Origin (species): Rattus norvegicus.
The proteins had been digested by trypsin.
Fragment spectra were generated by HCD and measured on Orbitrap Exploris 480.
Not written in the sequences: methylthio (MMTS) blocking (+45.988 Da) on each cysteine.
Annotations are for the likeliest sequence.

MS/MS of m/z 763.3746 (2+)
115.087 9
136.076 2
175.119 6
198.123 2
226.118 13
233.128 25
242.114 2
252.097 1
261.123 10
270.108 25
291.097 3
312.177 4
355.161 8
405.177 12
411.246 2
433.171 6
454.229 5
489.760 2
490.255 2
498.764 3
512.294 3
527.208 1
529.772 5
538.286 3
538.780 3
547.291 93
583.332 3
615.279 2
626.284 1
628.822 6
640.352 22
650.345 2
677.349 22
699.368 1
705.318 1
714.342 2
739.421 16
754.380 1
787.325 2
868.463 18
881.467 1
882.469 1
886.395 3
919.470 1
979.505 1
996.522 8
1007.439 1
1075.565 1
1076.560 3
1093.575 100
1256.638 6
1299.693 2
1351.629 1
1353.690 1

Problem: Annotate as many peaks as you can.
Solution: 175.119 = y1 +R; 312.177 = y2 +H; 411.246 = y3 +V; 512.294 = y4 +T; 583.332 = y5 +A; 640.352 = y6 +G; 739.421 = y7 +V; 868.463 = y8 +E; 996.522 = y9 +Q; 498.764 = y9(2+); 1093.575 = y10 +P; 547.291 = y10(2+); 1256.638 = y11 +Y; 628.822 = y11(2+); 1353.690 = y12 +P; 677.349 = y12(2+); 270.108 = b3 +GDP; 433.171 = b4 +Y; 787.325 = b7 +PQE; 886.395 = b8 +V; 1351.629 = b13; 489.760 = y9-18(2+); 490.255 = y9-17(2+); 1075.565 = y10-18; 538.286 = y10-18(2+); 538.780 = y10-17(2+); 252.097 = b3-18; 242.114 = a3; 405.177 = a4; 198.123 = int(PQ-28); 226.118 = int(PQ); 233.128 = int(PY-28); 261.123 = int(PY); 355.161 = int(PQE); 454.229 = int(PQEV); 615.279 = int(PYPQE); 714.342 = int(PYPQEV); 136.076 = immonium Y

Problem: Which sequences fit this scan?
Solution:
#1 GDPYPQEVGATVHR, 99%

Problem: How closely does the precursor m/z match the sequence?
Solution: The error is +1.7 ppm, given a calculated m/z of 763.3733.